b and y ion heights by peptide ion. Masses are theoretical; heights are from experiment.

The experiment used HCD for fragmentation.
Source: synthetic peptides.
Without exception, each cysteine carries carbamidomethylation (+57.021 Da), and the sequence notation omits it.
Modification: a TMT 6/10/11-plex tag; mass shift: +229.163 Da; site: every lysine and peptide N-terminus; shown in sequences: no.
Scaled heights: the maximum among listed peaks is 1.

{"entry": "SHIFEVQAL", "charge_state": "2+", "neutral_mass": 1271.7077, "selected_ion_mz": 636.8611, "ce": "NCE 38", "mz_values": [422.232,454.261,567.345,843.456,357.710,714.414,471.766,132.102,942.525,317.202,203.139,535.795,331.198,571.314,1070.583], "intensity_values": [1.00,0.70,0.49,0.34,0.28,0.16,0.14,0.12,0.10,0.06,0.05,0.04,0.01,0.01,0.01], "ion": ["b5++","b2","b3","b5","b4++","b4","b6++","y1","b6","b1","y2","b7++","y3","b8++","b7"]}

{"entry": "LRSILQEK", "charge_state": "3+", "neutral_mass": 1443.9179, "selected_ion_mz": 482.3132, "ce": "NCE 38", "mz_values": [376.276,505.318,633.377,470.811,746.461,250.181,293.697,535.332,406.781,343.254,699.471,812.556,350.239,551.843,859.545,586.387,946.577,1069.657,940.614], "intensity_values": [1.00,0.87,0.68,0.28,0.28,0.26,0.23,0.23,0.17,0.15,0.13,0.11,0.09,0.09,0.09,0.06,0.06,0.06,0.04], "ion": ["y1","y2","y3","b6++","y4","b2++","b3++","b7++","b5++","b1","b4","b5","b4++","y7++","y5","b3","y6","b7","b6"]}

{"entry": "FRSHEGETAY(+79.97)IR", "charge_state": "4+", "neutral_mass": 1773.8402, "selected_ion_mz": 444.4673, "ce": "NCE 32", "mz_values": [531.233,536.772,602.270,472.251,288.203,175.119,379.219,587.296,315.170,443.740,358.184,703.317,622.815,296.163,301.639,445.194,391.867,253.148,267.173], "intensity_values": [1.00,0.85,0.65,0.46,0.35,0.32,0.30,0.28,0.21,0.19,0.18,0.17,0.13,0.07,0.07,0.06,0.04,0.02,0.02], "ion": ["y3","b7++","y4","b6++","y2","y1","b4++","b8++","b6+++","b5++","b7+++","y5","b9++","b5+++","y4++","y7++","b8+++","b4+++","b2++"]}

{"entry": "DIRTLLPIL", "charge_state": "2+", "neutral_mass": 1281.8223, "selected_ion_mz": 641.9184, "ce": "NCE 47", "mz_values": [345.197,358.219,414.761,458.281,938.640,471.303,519.829,825.556,828.514,342.239,245.186,614.382,941.598,715.430,132.102], "intensity_values": [1.00,0.58,0.46,0.39,0.39,0.26,0.23,0.21,0.21,0.18,0.16,0.11,0.11,0.10,0.07], "ion": ["b1","b4++","b5++","b2","y8","b6++","b7++","y7","b5","y3","y2","b3","b6","b4","y1"]}

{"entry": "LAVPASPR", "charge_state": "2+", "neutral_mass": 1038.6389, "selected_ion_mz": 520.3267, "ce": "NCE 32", "mz_values": [513.360,697.399,768.482,527.294,414.291,343.254,681.450,626.362,175.119,272.172,359.204,610.413], "intensity_values": [1.00,0.67,0.61,0.59,0.46,0.37,0.26,0.21,0.18,0.15,0.03,0.02], "ion": ["b3","y7","b6","y5","b2","b1","b5","y6","y1","y2","y3","b4"]}

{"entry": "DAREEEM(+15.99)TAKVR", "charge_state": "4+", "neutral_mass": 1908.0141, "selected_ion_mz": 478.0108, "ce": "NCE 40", "mz_values": [345.197,351.745,175.119,402.269,480.235,415.714,416.234,286.671,522.282,351.193,545.952,274.187,316.226,475.786,540.308,553.753,578.975,604.277,669.350], "intensity_values": [1.00,0.56,0.44,0.18,0.18,0.16,0.14,0.13,0.12,0.06,0.05,0.04,0.03,0.03,0.03,0.03,0.03,0.01,0.01], "ion": ["b1","y4++","y1","y5++","b6++","b5++","b2","b3++","y11+++","b4++","b10+++","y2","y3++","y6++","y7++","b7++","b11+++","b8++","y9++"]}

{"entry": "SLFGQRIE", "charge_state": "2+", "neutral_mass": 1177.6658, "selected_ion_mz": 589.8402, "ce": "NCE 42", "mz_values": [430.286,459.772,577.355,634.376,317.202,749.394,762.435,862.478,417.246,602.326,516.314,148.060], "intensity_values": [1.00,0.91,0.79,0.75,0.65,0.34,0.31,0.26,0.21,0.20,0.17,0.10], "ion": ["b2","b6++","b3","b4","b1","y6","b5","y7","y3","y5","b7++","y1"]}

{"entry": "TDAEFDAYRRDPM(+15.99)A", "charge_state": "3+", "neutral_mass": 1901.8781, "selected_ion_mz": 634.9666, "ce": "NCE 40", "mz_values": [646.325,446.245,517.282,908.420,334.143,462.721,331.218,793.393,237.090,649.814,907.422,498.240,979.457,727.865,785.378,303.139,629.288,1142.520], "intensity_values": [1.00,0.65,0.56,0.53,0.27,0.17,0.13,0.10,0.09,0.08,0.08,0.07,0.06,0.05,0.05,0.04,0.03,0.03], "ion": ["b4","b2","b3","b6","y3","y7++","b1","b5","y2","b9++","b13++","y8++","b7","b10++","b11++","y5++","y10++","b8"]}